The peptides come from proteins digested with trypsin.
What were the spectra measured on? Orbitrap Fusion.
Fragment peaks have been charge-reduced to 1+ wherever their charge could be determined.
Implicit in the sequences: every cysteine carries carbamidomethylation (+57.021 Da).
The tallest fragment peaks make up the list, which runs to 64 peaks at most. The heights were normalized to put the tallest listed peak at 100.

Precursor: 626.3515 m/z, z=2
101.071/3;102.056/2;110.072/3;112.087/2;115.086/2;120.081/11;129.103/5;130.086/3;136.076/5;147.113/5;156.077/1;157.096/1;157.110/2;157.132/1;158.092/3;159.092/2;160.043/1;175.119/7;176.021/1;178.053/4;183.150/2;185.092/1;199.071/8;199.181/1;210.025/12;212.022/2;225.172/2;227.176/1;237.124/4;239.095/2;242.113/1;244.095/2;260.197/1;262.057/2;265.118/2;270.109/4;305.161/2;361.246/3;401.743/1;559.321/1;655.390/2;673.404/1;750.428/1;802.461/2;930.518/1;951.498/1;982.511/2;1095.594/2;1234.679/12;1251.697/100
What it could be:
  RLASNLFQFR - 90%
Precursor mass error: +0.0 ppm; Backbone bonds with an ion: 6 of 9; Observed mass: 1250.688 Da; Order not shown by the fragments: A3-L6
Peak annotations: imm. Q 101.071 | imm. R-NH3 112.087 | imm. F 120.081 | y1-H2O 157.110 | y1-NH3 158.092 | y1 175.119 | y2-NH3 305.161 | b6 655.390 | b7 802.461 | b8 930.518 | y8 982.511 | y9 1095.594 | precursor 1251.697